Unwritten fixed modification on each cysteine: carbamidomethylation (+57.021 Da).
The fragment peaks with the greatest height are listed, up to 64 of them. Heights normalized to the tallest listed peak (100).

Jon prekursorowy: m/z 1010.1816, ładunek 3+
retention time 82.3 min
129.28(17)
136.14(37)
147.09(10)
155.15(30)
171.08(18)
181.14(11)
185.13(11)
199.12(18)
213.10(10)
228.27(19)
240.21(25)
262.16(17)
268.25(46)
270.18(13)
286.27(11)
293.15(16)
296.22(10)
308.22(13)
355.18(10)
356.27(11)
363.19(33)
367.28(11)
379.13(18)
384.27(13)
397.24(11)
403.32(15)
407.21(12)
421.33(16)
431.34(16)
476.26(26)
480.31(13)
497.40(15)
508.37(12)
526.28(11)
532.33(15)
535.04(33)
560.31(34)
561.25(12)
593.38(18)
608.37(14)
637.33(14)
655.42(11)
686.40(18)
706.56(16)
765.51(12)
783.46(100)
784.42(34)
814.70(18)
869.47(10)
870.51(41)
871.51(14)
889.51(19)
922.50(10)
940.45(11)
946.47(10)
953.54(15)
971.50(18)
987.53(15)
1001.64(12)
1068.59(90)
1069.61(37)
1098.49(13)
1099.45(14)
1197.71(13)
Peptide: GVLNLQTNM(+15.99)PDTTPGLYEPTSPPIITDK (confidence 99%)
PTMs: oxidation on M9
Calculated monoisotopic mass: 3027.5111 Da
Explained intensity: 51%
Bonds covered: 15 of 27
Neutral mass: 3027.523 Da
Ions assigned:
147.09  y1 +K
262.16  y2 +D
363.19  y3 +T
476.26  y4 +I
686.40  y6 +PI
783.46  y7 +P
870.51  y8 +S
971.50  y9 +T
1068.59  y10 +P
535.04  y10²⁺
1197.71  y11 +E
814.70  y15²⁺
270.18  b3 +GVL
384.27  b4 +N
497.40  b5 +L
987.53  b9
953.54  y9-H2O
480.31  b5-NH3
608.37  b6-NH3
356.27  a4
136.14  immonium Y
784.42  y7+i
871.51  y8+i
1069.61  y10+i

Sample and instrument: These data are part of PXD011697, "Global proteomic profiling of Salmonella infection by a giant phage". Sample source (organism): Salmonella phage SPN3US. Experimental condition: material: cells; medium: M9CA medium with glucose. The digestion used trypsin. Measured on Orbitrap Fusion Lumos. Fragment tolerance: 0.5 m/z.